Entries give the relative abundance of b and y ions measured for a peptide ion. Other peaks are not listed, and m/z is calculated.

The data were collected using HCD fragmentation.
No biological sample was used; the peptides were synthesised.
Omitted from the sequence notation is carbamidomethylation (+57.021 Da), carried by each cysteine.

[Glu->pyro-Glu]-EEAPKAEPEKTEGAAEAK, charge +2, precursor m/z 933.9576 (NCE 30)
147.1128	12	y1
218.1499	57	y2
241.0819	2	b2
312.1190	4	b3
347.1925	20	y3
409.1718	6	b4
418.2296	25	y4
489.2667	7	y5
537.2667	10	b5
546.2882	33	y6
565.7880	5	y11++
596.7958	2	b11++
608.3038	50	b6
661.3171	3	b12++
665.8279	8	y13++
675.3308	11	y7
725.3464	2	b14++
729.8754	4	y14++
737.3464	98	b7
760.8650	5	b15++
776.3785	20	y8
778.4017	83	y15++
813.9203	25	y16++
825.3863	21	b16++
834.3992	2	b8
860.9048	21	b17++
904.4734	14	y9
963.4418	12	b9
1033.5160	4	y10
1091.5367	8	b10
1130.5688	100	y11
1192.5845	3	b11
1259.6113	29	y12
1321.6271	9	b12
1330.6486	31	y13
1378.6486	2	b13
1449.6857	7	b14
1458.7434	4	y14
1520.7228	7	b15
1649.7654	10	b16
1720.8025	2	b17

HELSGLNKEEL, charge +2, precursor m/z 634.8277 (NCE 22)
261.1445	4	y2
267.1088	36	b2
380.1928	12	b3
390.1871	6	y3
467.2249	7	b4
504.7591	44	b9++
569.2804	100	b10++
632.3250	8	y5
637.3304	8	b6
751.3734	9	b7
802.4305	7	y7
879.4683	10	b8
889.4625	15	y8
1002.5466	40	y9
1008.5109	13	b9
1131.5892	11	y10

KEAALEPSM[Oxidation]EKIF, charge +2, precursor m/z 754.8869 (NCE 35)
166.0863	32	y1
258.1448	50	b2
279.1703	18	y2
329.1819	32	b3
400.2191	27	b4
407.2653	18	y3
513.3031	41	b5
536.3079	5	y4
642.3457	100	b6
672.3474	27	b12++
739.3985	9	b7
826.4305	5	b8
867.4280	36	y7
973.4659	14	b9
996.4706	9	y8
1102.5085	18	b10
1251.6289	5	y11

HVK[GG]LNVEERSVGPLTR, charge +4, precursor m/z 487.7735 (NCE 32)
175.1190	6	y1
237.1346	12	b2
240.1399	1	b3++
243.6554	8	y4++
272.1661	3	y5++
276.1666	6	y2
296.6819	3	b4++
353.7034	2	b5++
389.2507	17	y3
403.2376	2	b6++
443.2669	6	y8++
469.2564	3	b11+++
479.2725	6	b3
486.3035	9	y4
507.7882	40	y9++
543.3250	15	y5
572.3094	100	y10++
592.3566	8	b4
604.3427	2	y15+++
621.8437	57	y11++
642.3933	2	y6
653.8467	2	b10++
678.8651	27	y12++
703.3810	3	b11++
706.3995	6	b5
729.4254	4	y7
731.8917	7	b12++
735.4072	5	y13++
805.4679	1	b6

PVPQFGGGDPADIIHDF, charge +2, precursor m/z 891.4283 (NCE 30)
166.0863	2	y1
197.1284	14	b2
281.1132	2	y2
418.1721	49	y3
422.2398	4	b4
531.2562	12	y4
569.3082	5	b5
644.3402	9	y5
744.8413	3	y14++
759.3672	5	y6
793.3677	100	y15++
842.9019	5	y16++
855.3995	3	b9
927.4570	38	y8
1042.4840	3	y9
1099.5055	3	y10
1138.5164	3	b12
1156.5270	7	y11
1213.5483	19	y12
1251.6005	2	b13
1360.6168	29	y13
1585.7281	7	y15

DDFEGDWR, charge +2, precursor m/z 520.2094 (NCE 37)
175.1190	15	y1
231.0612	18	b2
361.1983	100	y2
378.1296	2	b3
476.2252	2	y3
533.2466	44	y4
662.2892	35	y5
809.3577	16	y6

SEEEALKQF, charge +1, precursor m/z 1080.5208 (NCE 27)
217.0819	6	b2
294.1448	14	y2
346.1245	12	b3
422.2398	71	y3
475.1671	20	b4
535.3239	22	y4
546.2042	80	b5
606.3610	12	y5
659.2883	62	b6
735.4036	7	y6
787.3832	14	b7
864.4462	8	y7
915.4418	100	b8

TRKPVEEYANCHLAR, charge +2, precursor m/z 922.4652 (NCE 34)
175.1190	55	y1
246.1561	15	y2
258.1561	30	b2
359.2401	10	y3
386.2510	39	b3
496.2990	14	y4
582.3722	7	b5
594.8040	5	b10++
656.3297	7	y5
674.8193	11	b11++
711.4148	22	b6
729.8433	28	y12++
743.3488	34	b12++
770.3726	9	y6
793.8908	22	y13++
799.8908	31	b13++
835.4094	22	b14++
840.4574	17	b7
841.4097	14	y7
871.9414	19	y14++
1003.5208	5	b8
1004.4731	40	y8
1074.5579	8	b9
1133.5156	39	y9
1188.6007	15	b10
1262.5582	26	y10
1348.6315	11	b11
1361.6267	9	y11
1458.6794	100	y12
1485.6903	4	b12
1586.7744	27	y13
1669.8115	7	b14

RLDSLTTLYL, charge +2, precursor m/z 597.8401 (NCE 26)
132.1019	5	y1
295.1652	41	y2
385.2194	19	b3
394.2191	2	b7++
408.2493	1	y3
450.7611	6	b8++
532.2928	2	b9++
585.3355	3	b5
686.3832	5	b6
787.4308	31	b7
900.5149	100	b8
1063.5782	15	b9

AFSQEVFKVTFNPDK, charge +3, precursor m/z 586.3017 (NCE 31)
147.1128	8	y1
219.1128	21	b2
262.1397	2	y2
306.1448	2	b3
359.1925	24	y3
473.2354	7	y4
474.7611	4	y8++
548.2953	5	y9++
597.8295	6	y10++
620.3038	7	y5
662.3508	13	y11++
721.3515	18	y6
726.3801	7	y12++
769.8961	100	y13++
820.4199	15	y7
843.4303	10	y14++
948.5149	8	y8
1095.5834	11	y9
1194.6517	4	y10
1323.6943	4	y11

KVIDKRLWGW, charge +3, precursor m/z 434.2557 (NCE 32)
205.0972	100	y1
228.1707	14	b2
262.1186	74	y2
292.6920	1	b5++
341.2547	4	b3
370.7425	7	b6++
423.2427	70	y6++
427.2845	4	b7++
448.1979	5	y3
456.2816	25	b4
480.7561	21	y7++
520.3242	10	b8++
537.2982	59	y8++
548.8349	32	b9++
584.3766	22	b5
586.8324	70	y9++
717.3831	12	y5
845.4781	14	y6
960.5050	40	y7
1073.5891	5	y8

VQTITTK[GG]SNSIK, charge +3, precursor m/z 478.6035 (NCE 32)
147.1128	79	y1
228.1343	66	b2
260.1969	21	y2
329.1819	22	b3
347.2289	14	y3
395.7245	12	y6++
446.2484	20	y7++
461.2718	18	y4
496.7722	24	y8++
548.3038	100	y5
553.3142	12	y9++
603.8381	12	y10++
790.4418	44	y6
891.4894	33	y7
992.5371	77	y8
1105.6212	6	y9